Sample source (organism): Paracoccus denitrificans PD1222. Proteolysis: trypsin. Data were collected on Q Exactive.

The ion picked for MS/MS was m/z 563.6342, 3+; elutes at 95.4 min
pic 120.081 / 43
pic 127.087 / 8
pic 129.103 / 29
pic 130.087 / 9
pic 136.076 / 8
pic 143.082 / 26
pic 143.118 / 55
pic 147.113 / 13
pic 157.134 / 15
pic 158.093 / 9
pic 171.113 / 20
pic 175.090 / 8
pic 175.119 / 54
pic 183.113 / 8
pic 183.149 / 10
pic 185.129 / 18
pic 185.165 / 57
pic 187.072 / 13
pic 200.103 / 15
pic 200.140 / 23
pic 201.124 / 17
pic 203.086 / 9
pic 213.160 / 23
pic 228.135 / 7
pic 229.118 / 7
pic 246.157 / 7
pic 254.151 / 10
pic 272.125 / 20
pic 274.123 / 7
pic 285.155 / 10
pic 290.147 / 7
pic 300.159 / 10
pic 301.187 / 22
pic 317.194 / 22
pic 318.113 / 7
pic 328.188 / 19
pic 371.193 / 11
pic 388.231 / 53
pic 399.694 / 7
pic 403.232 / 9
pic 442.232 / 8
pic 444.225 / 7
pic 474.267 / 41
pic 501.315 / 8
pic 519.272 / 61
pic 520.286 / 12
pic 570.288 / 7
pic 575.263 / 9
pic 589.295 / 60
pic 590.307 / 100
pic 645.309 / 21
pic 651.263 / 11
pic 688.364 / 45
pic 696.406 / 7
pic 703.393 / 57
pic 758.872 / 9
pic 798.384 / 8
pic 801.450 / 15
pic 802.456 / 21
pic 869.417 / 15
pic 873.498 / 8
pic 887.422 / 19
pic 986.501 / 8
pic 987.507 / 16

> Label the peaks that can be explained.
y1 +R = 175.119; y2 +A = 246.157; y3 +A = 317.194; y4 +A = 388.231; y5 +M = 519.272; y6 +A = 590.307; y7 +L = 703.393; y8 +V = 802.456; y9 +A = 873.498; b2 +IV = 213.160; b3 +D = 328.188; b9 = 887.422; b10 +V = 986.501; y1-NH3 = 158.093; b8-H2O = 798.384; b9-H2O = 869.417; a2 = 185.165; int. IG-CO = 143.118; int. LA-CO = 157.134; int. IG = 171.113; int. AM-CO = 175.090; int. LA = 185.129; int. DI-CO = 201.124; int. AM = 203.086; int. DI = 229.118; int. AMA = 274.123

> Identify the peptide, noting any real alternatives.
IVDIGC[+57.0215]GTAVLAMAAAR
Match probability: 99%
Competing matches: n/a
Further peaks fit a co-eluting peptide: AAEVAQMGEIVDALDR, 3+, precursor 563.28. Ions: b2 = 143.082; b3 = 272.125; y2 = 290.147; b4 = 371.193; y3 = 403.232; b5 = 442.232; y4 = 474.267; b6 = 570.288; y5 = 589.295; y6 = 688.364; y7 = 801.450; y9 = 987.507